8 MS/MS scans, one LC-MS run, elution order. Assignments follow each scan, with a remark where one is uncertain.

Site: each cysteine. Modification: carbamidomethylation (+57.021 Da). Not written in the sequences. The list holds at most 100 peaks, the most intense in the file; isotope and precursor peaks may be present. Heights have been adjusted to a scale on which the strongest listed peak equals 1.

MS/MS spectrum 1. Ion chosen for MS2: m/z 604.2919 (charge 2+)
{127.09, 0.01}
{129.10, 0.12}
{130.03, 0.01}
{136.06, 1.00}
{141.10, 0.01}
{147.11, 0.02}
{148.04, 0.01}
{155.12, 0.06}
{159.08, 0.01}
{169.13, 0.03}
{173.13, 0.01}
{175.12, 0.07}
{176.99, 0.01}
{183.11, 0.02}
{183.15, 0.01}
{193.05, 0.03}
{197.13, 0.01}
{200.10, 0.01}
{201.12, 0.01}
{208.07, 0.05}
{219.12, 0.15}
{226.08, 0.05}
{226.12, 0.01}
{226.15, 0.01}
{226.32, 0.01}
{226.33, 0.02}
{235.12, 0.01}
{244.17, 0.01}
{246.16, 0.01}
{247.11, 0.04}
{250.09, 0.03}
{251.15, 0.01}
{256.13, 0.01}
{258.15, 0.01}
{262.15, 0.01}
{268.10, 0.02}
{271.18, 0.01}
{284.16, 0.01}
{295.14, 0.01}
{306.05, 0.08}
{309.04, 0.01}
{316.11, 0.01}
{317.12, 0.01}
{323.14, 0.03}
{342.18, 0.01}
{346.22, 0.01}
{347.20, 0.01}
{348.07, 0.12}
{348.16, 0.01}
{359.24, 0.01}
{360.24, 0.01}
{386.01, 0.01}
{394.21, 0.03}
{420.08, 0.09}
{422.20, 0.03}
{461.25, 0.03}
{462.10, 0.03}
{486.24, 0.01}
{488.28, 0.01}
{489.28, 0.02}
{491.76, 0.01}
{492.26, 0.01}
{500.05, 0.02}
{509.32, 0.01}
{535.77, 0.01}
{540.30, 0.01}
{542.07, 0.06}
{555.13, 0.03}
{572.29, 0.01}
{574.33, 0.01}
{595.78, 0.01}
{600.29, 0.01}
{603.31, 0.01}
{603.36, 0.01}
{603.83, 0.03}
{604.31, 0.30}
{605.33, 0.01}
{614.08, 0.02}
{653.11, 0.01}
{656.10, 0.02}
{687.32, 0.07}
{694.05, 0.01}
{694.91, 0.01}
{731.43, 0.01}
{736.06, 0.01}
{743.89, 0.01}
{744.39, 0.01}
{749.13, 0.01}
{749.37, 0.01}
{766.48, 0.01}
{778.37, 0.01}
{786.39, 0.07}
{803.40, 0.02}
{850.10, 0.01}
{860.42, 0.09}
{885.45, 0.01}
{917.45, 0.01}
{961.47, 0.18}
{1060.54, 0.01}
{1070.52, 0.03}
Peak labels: y1+ at 175.12, b2-CH4SO+ at 183.11, a2+ at 219.12, y2+ at 246.16, b2+ at 247.11, internal VTG at 258.15, b3-CH4SO+ at 284.16, internal NIN at 342.18, y3+ at 347.20, b3+ at 348.16, y8-NH3++ at 422.20, y4+ at 461.25, parent-CH4SO++ at 572.29, y5+ at 574.33, parent-NH3++ at 595.78, y7+ at 803.40, y8+ at 860.42, y9+ at 961.47, y10+ at 1060.54
Best candidate: M[+15.9949]VTGDNINTAR - highly likely, 90%
Molecular formula: C47H82N16O19S; Precursor error: +2.5 ppm; Share of listed intensity explained: 20%; Neutral mass: 1206.569 Da

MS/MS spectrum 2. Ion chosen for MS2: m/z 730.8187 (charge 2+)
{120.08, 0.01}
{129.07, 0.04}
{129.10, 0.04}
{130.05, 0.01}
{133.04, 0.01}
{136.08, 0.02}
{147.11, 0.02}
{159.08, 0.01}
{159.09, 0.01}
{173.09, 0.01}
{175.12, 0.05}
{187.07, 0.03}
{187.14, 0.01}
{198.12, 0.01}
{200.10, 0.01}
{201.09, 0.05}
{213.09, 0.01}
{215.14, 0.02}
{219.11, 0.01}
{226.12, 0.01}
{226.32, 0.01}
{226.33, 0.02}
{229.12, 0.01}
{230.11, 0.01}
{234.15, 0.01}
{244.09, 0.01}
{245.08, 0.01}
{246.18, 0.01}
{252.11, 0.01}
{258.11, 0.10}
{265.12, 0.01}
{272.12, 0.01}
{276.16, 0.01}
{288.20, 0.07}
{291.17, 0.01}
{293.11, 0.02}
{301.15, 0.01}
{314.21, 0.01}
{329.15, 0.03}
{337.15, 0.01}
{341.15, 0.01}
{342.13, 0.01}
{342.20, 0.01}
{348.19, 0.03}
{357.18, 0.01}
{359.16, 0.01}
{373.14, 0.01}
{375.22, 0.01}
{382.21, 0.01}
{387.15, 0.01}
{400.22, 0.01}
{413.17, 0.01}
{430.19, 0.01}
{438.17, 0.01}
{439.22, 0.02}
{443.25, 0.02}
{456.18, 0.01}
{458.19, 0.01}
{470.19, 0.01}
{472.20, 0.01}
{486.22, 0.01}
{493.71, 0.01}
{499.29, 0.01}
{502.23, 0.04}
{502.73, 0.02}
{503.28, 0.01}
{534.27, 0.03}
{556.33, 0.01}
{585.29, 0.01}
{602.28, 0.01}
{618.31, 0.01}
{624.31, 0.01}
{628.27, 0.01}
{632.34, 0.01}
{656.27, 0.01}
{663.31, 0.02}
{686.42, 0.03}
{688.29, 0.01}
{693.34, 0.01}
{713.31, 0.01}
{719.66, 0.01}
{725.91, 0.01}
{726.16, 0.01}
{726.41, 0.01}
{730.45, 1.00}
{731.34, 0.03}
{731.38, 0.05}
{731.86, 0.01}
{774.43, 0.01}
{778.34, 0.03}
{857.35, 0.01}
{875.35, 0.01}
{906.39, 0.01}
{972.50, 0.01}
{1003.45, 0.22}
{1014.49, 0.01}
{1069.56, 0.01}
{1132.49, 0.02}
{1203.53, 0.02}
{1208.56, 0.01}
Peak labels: b2+ at 129.07, y1-H2O+ at 129.10, y1+ at 147.11, internal GE-CO at 159.08, Imm-W at 159.09, internal EA-CO at 173.09, internal GE at 187.07, internal PQ-CO at 198.12, internal EA at 201.09, internal PQ at 226.12, a3+ at 230.11, y2+ at 234.15, internal QD at 244.09, internal DE at 245.08, b3+ at 258.11, y3+ at 291.17, a4+ at 301.15, b4+ at 329.15, internal PQD at 341.15, y4+ at 348.19, internal QDE at 373.14, internal GEAE at 387.15, a5+ at 430.19, b5+ at 458.19, internal EPQD at 470.19, y9-NH3++ at 493.71, y9++ at 502.23, y9++ M+1 at 502.73, y5+ at 534.27, internal PQDEW at 656.27, y6+ at 663.31, y7+ at 778.34, y8+ at 906.39, y9+ at 1003.45, y10+ at 1132.49, y11+ at 1203.53
Best candidate: AGEAEPQDEWGGSK - almost certain, 99%
Molecular formula: C61H89N17O25; Precursor error: +0.9 ppm; Share of listed intensity explained: 35%; Protein: Neurabin-1 (Ppp1r9a, O35867); Neutral mass: 1459.623 Da

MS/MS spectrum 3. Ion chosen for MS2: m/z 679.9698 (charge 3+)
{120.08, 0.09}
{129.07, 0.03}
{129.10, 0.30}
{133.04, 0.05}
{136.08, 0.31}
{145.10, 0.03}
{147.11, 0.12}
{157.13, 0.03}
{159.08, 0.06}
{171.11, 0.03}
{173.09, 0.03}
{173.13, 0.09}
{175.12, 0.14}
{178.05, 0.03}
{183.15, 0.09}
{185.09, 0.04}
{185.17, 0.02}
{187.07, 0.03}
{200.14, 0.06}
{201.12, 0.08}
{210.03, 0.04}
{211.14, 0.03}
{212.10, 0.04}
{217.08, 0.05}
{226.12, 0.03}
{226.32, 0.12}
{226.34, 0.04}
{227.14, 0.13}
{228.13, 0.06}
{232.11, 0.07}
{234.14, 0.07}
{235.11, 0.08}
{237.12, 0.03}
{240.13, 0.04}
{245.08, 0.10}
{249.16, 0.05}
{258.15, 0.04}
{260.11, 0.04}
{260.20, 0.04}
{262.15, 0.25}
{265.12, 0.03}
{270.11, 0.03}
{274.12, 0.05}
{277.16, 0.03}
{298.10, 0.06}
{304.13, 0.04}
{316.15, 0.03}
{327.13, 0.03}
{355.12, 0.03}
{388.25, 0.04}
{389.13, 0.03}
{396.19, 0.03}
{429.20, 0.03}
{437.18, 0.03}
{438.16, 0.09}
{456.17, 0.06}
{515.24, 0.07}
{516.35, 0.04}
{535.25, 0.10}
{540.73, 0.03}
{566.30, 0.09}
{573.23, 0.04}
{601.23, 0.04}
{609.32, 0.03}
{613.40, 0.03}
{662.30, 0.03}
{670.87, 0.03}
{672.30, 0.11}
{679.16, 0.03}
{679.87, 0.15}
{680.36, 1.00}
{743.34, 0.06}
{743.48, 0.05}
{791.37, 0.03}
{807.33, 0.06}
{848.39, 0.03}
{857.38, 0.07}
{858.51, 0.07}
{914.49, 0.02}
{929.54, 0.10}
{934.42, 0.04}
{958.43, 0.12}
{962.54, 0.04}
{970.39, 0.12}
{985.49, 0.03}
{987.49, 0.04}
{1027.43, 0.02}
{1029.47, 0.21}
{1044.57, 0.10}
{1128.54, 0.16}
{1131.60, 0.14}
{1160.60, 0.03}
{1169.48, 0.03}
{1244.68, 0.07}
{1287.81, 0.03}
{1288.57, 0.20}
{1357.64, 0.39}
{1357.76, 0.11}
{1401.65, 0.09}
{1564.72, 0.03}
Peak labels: Imm-C(cam) at 133.04, Imm-Y at 136.08, y1+ at 175.12, a2+ at 217.08, b2+ at 245.08, y2+ at 262.15, b3-H2O+ at 298.10, b4-H2O+ at 355.12, y8++ at 429.20, internal YLC at 437.18, b5-H2O+ at 456.17, y10++ at 515.24, y5+ at 535.25, y6+ at 672.30, y7+ at 743.34, y8+ at 857.38, y9+ at 958.43, y10+ at 1029.47, y11+ at 1128.54, y12+ at 1288.57, y13+ at 1401.65, y14+ at 1564.72
Best candidate: EDAGTYLCVATNAHGTDSR - almost certain, 99%
Molecular formula: C82H128N26O33S; Precursor error: +0.9 ppm; Share of listed intensity explained: 30%; Protein: Intercellular adhesion molecule 5 (Icam5, D4A435); Neutral mass: 2036.888 Da

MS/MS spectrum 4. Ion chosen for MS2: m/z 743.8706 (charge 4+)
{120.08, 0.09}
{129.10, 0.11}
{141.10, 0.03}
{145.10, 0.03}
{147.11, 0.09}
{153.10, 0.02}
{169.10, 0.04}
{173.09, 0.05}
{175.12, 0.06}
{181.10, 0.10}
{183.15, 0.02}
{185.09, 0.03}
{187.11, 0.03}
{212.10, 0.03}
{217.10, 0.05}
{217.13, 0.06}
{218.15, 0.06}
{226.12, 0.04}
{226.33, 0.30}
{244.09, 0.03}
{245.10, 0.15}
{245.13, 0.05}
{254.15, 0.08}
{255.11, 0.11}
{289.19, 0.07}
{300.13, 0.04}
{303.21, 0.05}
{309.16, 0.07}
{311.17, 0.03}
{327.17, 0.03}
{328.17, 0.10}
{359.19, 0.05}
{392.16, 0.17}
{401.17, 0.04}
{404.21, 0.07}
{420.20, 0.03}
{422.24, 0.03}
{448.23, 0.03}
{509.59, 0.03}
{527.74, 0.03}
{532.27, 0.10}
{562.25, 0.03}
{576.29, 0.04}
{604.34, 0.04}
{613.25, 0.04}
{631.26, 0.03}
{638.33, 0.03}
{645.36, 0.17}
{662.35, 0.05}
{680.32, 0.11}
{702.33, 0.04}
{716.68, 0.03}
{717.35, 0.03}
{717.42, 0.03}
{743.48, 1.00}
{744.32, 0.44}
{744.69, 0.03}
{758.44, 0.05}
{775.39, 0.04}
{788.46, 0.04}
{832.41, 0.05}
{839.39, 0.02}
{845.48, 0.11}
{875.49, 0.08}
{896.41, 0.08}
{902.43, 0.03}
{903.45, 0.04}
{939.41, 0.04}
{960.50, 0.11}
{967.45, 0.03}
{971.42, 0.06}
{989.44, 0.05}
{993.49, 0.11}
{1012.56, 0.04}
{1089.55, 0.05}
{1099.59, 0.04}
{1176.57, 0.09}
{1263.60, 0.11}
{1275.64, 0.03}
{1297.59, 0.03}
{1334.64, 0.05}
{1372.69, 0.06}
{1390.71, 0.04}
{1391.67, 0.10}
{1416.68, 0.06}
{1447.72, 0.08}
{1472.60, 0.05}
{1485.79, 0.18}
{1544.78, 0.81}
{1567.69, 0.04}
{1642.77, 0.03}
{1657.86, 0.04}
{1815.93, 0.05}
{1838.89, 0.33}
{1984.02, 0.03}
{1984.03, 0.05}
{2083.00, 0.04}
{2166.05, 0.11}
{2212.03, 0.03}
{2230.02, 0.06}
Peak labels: Imm-F at 120.08, y1-H2O+ at 129.10, a2+ at 145.10, y1+ at 147.11, b2+ at 173.09, internal PGG at 212.10, internal PAG at 226.12, b3-H2O+ at 254.15, y2+ at 303.21, internal TPAG at 327.17, b4+ at 359.19, internal PSTD at 401.17, y5+ at 604.34, internal PSTDET at 631.26, y6+ at 717.42, y7+ at 788.46, y8+ at 875.49, b10-H2O+ at 971.42, b10+ at 989.44, y9+ at 1012.56, y10+ at 1099.59, b14-H2O+ at 1297.59, y13-H2O+ at 1372.69, y13+ at 1390.71, y14+ at 1447.72, y15+ at 1544.78, y16+ at 1657.86, y18+ at 1815.93, y20+ at 1984.03
Best candidate: ATVSPSTDETPAGTLPGGSFSHSALSVDRK - almost certain, 99%
Molecular formula: C126H202N36O47; Precursor error: +0.3 ppm; Share of listed intensity explained: 27%; Neutral mass: 2971.453 Da
Likely co-fragmented peptide: M[+15.9949]PFPVNHGASSEDSLLQDAAK, charge 3, m/z 744.02; its peaks: y2+ at 218.15, b2+ at 245.10, y3+ at 289.19, b3+ at 392.16, y4+ at 404.21, y5+ at 532.27, y6+ at 645.36, b6+ at 702.33, y7+ at 758.44, b7+ at 839.39, y8+ at 845.48, b8+ at 896.41, y9+ at 960.50, b9+ at 967.45, y10+ at 1089.55, y11+ at 1176.57, y12+ at 1263.60, y13+ at 1334.64, y14+ at 1391.67, b14+ at 1472.60, y16+ at 1642.77, y18+ at 1838.89, y20+ at 2083.00

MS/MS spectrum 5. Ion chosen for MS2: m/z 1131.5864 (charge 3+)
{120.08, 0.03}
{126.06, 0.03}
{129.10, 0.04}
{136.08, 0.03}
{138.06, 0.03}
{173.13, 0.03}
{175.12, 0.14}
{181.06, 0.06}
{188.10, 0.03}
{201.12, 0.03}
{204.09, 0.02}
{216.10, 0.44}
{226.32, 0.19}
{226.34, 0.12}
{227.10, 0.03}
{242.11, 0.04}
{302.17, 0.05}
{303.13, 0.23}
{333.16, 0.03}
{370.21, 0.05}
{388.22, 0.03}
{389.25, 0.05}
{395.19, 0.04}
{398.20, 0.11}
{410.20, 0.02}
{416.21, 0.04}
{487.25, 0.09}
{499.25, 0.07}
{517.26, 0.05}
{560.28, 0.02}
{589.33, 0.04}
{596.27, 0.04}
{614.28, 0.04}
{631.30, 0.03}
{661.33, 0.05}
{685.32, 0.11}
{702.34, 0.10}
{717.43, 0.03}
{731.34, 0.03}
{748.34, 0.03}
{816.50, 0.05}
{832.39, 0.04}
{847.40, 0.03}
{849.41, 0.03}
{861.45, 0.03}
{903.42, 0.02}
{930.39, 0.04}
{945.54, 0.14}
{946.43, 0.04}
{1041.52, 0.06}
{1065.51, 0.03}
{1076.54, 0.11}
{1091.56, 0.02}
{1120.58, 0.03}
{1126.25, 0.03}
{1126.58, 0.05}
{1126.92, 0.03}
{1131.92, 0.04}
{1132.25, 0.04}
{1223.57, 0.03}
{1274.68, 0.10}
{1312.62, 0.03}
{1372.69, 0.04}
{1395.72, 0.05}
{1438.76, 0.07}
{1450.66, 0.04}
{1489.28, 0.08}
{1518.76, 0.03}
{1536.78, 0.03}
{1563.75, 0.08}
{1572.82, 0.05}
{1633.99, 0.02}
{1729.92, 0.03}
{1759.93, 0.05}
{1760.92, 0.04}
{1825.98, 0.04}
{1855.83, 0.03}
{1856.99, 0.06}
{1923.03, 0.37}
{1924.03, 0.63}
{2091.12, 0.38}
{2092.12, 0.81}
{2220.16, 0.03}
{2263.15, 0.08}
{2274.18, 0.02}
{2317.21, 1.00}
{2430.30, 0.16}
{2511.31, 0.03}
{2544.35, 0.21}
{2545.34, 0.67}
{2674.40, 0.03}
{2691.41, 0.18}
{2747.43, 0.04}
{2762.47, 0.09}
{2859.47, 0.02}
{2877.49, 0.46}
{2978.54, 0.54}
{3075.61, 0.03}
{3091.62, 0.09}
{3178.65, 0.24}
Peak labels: Imm-F at 120.08, internal SL-CO at 173.13, y1+ at 175.12, a2+ at 188.10, internal SL at 201.12, b2+ at 216.10, internal PE at 227.10, internal SLT at 302.17, b3+ at 303.13, internal NAF at 333.16, a4+ at 388.22, y3+ at 389.25, internal PEPA at 395.19, b4-H2O+ at 398.20, b4+ at 416.21, b5-H2O+ at 499.25, b5+ at 517.26, y5+ at 589.33, b6-NH3+ at 614.28, b6+ at 631.30, b7-NH3+ at 685.32, b7+ at 702.34, y6+ at 717.43, y7+ at 816.50, b8-NH3+ at 832.39, b8+ at 849.41, y8+ at 945.54, b9-NH3+ at 946.43, b10+ at 1076.54, y26++ at 1438.76, y27++ at 1489.28, y14+ at 1572.82, y16+ at 1825.98, y17+ at 1923.03, y17+ M+1 at 1924.03, y19+ at 2091.12, y19+ M+1 at 2092.12, y20+ at 2220.16, y21+ at 2317.21, y22+ at 2430.30, y23+ at 2544.35, y24-NH3+ at 2674.40, y24+ at 2691.41, y25+ at 2762.47, y26-NH3+ at 2859.47
Best candidate: SQSLTNAFNLPEPAPPRPSLSQDEVKAETIR - almost certain, 99%
Molecular formula: C147H238N42O50; Precursor error: +0.1 ppm; Share of listed intensity explained: 60%; Protein: Synapsin-1 (Syn1, P09951); Neutral mass: 3391.737 Da

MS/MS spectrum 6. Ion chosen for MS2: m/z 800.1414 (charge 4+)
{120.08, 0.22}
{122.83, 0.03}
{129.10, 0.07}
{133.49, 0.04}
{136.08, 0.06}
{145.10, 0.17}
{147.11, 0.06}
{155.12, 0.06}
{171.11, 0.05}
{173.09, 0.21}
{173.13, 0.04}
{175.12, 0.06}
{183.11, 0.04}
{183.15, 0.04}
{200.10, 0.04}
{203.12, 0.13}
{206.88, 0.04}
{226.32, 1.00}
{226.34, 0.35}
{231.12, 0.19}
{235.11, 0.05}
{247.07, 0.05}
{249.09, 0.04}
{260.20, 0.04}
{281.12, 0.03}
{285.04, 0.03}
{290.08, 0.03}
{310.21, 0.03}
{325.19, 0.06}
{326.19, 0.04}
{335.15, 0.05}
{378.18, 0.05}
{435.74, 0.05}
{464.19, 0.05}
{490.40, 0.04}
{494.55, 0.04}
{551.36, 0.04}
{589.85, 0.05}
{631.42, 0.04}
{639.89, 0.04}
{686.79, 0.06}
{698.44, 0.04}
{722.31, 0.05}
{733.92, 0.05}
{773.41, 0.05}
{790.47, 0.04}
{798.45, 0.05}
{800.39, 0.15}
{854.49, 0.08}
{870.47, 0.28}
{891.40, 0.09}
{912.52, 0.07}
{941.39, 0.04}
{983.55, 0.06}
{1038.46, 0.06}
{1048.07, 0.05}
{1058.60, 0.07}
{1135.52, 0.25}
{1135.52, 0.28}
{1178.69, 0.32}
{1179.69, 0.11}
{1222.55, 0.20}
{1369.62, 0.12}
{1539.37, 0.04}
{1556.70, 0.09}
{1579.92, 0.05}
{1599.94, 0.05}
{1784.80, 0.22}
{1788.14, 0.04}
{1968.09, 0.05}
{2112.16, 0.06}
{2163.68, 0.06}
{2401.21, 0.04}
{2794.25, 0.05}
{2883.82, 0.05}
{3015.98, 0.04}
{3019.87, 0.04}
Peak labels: y1-H2O+ at 129.10, y1+ at 147.11, y9++ at 435.74, b13++ at 722.31, y8+ at 773.41, y9+ at 870.47, y10+ at 983.55, b14+ at 1556.70, b16+ at 1784.80
Best candidate: ACCKPGSHSQQTTLLDLMDALPSSGPVAQK - about even, 60%
Neutral mass: 3196.536 Da
Likely co-fragmented peptide: VMFSPFGQIEECR, charge 2, m/z 800.37; its peaks: y1+ at 175.12, b2+ at 231.12, y2+ at 335.15, b3+ at 378.18, y3+ at 464.19, y7+ at 891.40, y8+ at 1038.46, y9+ at 1135.52, y10+ at 1222.55, y11+ at 1369.62

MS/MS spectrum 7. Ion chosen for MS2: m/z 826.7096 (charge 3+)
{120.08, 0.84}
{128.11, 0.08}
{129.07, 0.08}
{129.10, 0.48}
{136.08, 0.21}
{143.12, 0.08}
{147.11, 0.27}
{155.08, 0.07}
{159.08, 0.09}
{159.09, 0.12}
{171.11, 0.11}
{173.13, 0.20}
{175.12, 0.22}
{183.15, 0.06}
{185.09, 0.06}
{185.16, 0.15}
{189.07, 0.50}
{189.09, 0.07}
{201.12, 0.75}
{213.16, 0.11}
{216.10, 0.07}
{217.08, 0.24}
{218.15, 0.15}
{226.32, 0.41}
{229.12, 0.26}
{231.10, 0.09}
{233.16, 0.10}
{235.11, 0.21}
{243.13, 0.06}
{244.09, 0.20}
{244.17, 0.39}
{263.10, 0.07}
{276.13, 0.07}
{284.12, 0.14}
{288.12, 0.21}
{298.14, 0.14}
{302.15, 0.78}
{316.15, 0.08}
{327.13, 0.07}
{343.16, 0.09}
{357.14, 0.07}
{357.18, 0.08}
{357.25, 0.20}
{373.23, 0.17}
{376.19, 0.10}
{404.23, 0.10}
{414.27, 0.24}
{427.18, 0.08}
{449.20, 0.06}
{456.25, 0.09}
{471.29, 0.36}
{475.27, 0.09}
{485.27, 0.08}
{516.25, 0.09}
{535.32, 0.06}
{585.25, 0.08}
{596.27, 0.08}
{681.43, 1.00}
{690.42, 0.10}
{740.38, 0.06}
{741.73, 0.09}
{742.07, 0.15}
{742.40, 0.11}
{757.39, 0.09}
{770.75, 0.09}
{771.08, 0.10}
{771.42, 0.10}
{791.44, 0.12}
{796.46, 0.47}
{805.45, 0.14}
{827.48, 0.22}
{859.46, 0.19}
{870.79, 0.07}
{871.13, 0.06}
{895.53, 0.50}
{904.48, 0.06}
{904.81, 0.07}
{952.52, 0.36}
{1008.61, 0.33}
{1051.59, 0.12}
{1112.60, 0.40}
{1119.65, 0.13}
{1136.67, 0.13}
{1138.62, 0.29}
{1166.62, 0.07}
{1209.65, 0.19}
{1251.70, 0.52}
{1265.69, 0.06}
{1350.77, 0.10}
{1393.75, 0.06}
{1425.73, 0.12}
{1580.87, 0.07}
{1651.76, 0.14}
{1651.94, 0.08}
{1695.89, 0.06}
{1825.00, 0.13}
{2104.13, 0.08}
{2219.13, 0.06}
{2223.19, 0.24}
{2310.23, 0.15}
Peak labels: Imm-F at 120.08, y1-H2O+ at 129.10, y1+ at 147.11, b2+ at 159.08, Imm-W at 159.09, y2-NH3+ at 201.12, y2+ at 218.15, y3+ at 404.23, y4+ at 475.27
Best candidate: ASSSGFADFTSFGNEEQQLAWAK - about even, 60%
Neutral mass: 2477.107 Da
Likely co-fragmented peptide: MGLVDQLVDPLGPGIK, charge 2, m/z 826.45; its peaks: b2+ at 189.07, b3+ at 302.15, y4+ at 414.27, y5+ at 471.29, b5+ at 516.25, y7+ at 681.43, b7+ at 757.39, y8+ at 796.46, y9+ at 895.53, y10+ at 1008.61, y11+ at 1136.67, y12+ at 1251.70, y13+ at 1350.77

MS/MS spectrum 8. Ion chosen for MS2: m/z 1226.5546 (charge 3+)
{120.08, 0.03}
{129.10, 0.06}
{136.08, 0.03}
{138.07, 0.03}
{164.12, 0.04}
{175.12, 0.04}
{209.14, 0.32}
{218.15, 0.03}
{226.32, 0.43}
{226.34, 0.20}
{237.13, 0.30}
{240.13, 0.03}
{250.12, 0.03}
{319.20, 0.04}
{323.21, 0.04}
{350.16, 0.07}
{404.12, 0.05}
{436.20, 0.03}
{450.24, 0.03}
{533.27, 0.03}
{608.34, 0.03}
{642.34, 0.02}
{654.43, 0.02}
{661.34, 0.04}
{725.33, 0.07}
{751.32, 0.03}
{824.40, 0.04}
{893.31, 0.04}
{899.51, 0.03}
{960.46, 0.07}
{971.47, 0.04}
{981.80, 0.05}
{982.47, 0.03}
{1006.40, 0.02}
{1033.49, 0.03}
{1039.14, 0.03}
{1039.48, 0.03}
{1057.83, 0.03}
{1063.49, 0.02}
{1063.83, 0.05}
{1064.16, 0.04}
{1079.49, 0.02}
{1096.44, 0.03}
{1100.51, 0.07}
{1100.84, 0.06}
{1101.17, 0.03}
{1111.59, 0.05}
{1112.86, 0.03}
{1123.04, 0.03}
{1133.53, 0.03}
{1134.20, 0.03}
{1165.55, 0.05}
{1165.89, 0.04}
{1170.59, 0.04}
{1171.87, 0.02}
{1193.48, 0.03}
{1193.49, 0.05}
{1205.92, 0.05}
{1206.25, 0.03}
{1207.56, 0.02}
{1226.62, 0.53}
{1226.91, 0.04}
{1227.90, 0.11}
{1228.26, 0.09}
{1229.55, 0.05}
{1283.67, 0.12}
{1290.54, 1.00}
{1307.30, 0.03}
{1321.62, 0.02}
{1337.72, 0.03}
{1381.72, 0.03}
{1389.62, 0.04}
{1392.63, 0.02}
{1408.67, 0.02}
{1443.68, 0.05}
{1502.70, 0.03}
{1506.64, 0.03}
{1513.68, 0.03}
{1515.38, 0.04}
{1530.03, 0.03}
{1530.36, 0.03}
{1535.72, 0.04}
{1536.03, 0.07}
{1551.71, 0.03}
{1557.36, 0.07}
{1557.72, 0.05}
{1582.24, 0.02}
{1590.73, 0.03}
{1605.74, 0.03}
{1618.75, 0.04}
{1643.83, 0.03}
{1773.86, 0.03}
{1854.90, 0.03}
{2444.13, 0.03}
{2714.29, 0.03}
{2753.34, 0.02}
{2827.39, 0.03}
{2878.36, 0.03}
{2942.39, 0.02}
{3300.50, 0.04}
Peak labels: y1+ at 175.12, internal CQD at 404.12, y3+ at 436.20, b12++ at 642.34, y5+ at 751.32, b9+ at 960.46, b19-H2O++ at 1079.49, y8+ at 1096.44, b11+ at 1170.59, y9+ at 1193.49, b12+ at 1283.67, y10+ at 1290.54, y11+ at 1389.62, y12+ at 1502.70, b15+ at 1643.83
Best candidate: TQDGPHPINPLICSLECQDLVPPSEEWETCR - almost certain, 99%
Molecular formula: C156H241N43O54S3; Precursor error: -4.8 ppm; Share of listed intensity explained: 25%; Protein: Proenkephalin-B (Pdyn, P06300); Neutral mass: 3676.642 Da

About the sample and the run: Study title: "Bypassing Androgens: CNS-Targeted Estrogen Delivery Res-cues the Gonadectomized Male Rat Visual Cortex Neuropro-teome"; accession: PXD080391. Sample from Rattus norvegicus. Sample conditions: strain: Brown Norway; material: visual cortex; treatment: orchiectomy. Cleavage enzyme: trypsin. The instrument in this experiment was Orbitrap Exploris 480.